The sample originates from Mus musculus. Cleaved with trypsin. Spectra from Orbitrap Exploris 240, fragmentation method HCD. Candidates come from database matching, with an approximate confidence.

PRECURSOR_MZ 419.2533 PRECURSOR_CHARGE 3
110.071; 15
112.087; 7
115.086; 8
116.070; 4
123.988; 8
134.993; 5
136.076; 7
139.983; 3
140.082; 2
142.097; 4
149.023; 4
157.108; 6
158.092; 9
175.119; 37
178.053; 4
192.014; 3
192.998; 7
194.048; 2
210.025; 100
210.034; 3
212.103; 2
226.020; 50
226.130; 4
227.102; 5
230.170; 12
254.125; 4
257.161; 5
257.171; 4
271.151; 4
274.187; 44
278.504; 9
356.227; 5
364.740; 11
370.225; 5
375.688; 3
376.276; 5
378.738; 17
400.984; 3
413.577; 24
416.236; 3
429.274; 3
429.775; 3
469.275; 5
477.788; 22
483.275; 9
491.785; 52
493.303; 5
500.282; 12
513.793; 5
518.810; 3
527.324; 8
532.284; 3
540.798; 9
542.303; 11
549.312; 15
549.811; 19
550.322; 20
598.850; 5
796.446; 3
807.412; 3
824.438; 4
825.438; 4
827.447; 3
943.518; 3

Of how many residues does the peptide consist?
Its length is 8 residues.

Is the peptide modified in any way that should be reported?
Modified: yes (a TMT 6/10/11-plex tag on K4).

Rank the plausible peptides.
RNQK(+229.16)PEVR
Certainty: confident

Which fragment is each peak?
175.12 = y1 +R | 274.19 = y2 +V | 500.28 = y4 +PE | 429.27 = y5++ +K(+229.16) | 493.30 = y6++ +Q | 550.32 = y7++ +N | 271.15 = b2 +RN | 378.74 = b4++ +QK(+229.16) | 491.79 = b6++ +PE | 157.11 = y1-H2O | 158.09 = y1-NH3 | 257.16 = y2-NH3 | 254.13 = b2-NH3 | 370.23 = b4-NH3++ | 483.28 = b6-NH3++ | 413.58 = parent-NH3+++ | 112.09 = Imm-R-NH3 | 230.17 = intact tag

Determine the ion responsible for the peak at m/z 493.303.
The signal at m/z 493.303 corresponds to y6++, namely the last 6 residues (QKPEVR), charge 2+.

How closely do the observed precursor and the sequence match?
Compared with the calculated m/z (419.2526), the error amounts to +1.7 ppm.

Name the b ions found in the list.
b2, b4 and b6.

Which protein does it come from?
Large ribosomal subunit protein eL24 (Rpl24, Q8BP67), residues 94 to 101.